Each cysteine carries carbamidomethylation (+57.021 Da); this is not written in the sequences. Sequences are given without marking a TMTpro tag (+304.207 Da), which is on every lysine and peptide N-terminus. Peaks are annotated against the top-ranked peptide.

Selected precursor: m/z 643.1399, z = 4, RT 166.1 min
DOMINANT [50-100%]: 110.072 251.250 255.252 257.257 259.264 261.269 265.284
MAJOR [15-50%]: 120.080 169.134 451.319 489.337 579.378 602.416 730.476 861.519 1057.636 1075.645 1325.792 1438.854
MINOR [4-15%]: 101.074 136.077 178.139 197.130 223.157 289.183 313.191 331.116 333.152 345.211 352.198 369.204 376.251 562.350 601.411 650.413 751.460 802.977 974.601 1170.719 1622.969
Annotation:
  451.32 y1
  579.38 y2
  650.41 y3
  751.46 y4
  376.25 b1
  489.34 b2
  602.42 b3
  730.48 b4
  861.52 b5
  974.60 b6
  1075.65 b7
  1325.79 b9
  1622.97 b12
  562.35 y2-NH3
  1057.64 b7-H2O
  1170.72 b8-H2O
  802.98 b12-H2O^2+
  352.20 TIH internal
  110.07 imm. H
Matches: {"ALLQMITIHLPSPVTAQK": "99%"}
Molecular formula: C105[13C]14H203N25[15N]4O30S; Monoisotopic mass: 2568.5322 Da; Error: -0.7 ppm; Intensity explained: 36%; Bonds covered: 13 of 17; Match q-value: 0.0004; Specificity: one end was not made by the enzyme; Order not shown by the fragments: I8-H9, L10-S12, P13-V14

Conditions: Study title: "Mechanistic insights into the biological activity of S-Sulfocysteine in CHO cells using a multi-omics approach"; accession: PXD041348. In terms of species, the sample is from Cricetulus griseus. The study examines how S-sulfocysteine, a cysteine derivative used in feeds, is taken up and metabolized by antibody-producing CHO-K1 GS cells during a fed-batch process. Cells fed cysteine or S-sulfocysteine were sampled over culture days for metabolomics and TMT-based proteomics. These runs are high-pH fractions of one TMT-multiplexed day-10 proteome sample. Enzymatic digestion was performed using trypsin. Recorded on timsTOF Pro.